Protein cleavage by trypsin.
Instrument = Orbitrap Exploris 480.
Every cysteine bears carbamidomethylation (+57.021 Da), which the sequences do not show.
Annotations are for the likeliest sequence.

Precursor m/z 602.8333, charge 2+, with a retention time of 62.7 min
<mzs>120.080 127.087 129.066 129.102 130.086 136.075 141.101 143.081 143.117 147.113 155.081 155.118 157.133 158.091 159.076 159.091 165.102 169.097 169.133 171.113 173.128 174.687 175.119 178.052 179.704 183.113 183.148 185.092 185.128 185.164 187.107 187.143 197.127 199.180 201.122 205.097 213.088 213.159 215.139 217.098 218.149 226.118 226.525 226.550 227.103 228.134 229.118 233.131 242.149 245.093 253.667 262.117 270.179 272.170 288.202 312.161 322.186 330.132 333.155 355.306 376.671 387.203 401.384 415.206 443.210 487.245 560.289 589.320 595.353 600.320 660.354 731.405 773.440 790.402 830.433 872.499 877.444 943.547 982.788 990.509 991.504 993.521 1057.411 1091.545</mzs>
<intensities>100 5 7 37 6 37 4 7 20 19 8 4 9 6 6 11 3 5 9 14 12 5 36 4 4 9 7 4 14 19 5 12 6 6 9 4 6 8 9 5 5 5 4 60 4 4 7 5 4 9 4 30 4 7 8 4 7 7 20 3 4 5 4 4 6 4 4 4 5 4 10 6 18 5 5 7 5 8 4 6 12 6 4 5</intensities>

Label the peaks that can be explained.
y1 +K 147.11
y2 +A 218.15
y5 +EEL 589.32
y6 +A 660.35
y7 +L 773.44
y8 +V 872.50
y9 +A 943.55
b2 +FN 262.12
b3 +A 333.16
y1-H2O 129.10
y1-NH3 130.09
y2-NH3 201.12
b2-NH3 245.09
int LAEE 443.21
immonium F 120.08

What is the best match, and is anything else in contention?
1. FNAVLAEELAK | very strong

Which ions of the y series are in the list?
y1, y2, y5, y6, y7, y8 and y9.

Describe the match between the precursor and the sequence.
Against the calculated m/z of 602.8322, the error is +1.7 ppm.